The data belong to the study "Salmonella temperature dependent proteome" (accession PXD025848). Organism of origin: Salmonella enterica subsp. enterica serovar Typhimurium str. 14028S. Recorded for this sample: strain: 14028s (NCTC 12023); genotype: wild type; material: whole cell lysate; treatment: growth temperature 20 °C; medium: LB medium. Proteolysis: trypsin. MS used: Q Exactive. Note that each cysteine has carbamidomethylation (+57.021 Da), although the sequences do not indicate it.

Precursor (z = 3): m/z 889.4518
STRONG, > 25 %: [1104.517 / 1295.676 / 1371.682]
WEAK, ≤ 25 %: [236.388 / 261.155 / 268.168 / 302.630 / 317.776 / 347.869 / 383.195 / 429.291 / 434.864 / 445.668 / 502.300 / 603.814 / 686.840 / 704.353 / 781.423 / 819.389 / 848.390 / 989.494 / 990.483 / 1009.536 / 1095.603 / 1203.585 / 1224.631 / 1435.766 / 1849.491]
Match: LGFAIAHALDNTAPAVDGIDSDLQNK (probable)
Precursor mass error: -0.4 ppm
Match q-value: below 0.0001
Observed mass: 2665.334 Da
Assigned peaks: y2 at 261.16, y6 at 704.35, y7 at 819.39, y9 at 989.49, y10 at 1104.52, y11 at 1203.59, y13 at 1371.68, b5 at 502.30, b8 at 781.42, b10 at 1009.54, b12 at 1224.63, b13 at 1295.68, b12-H2O++ at 603.81, int PAV at 268.17, int PAVD at 383.20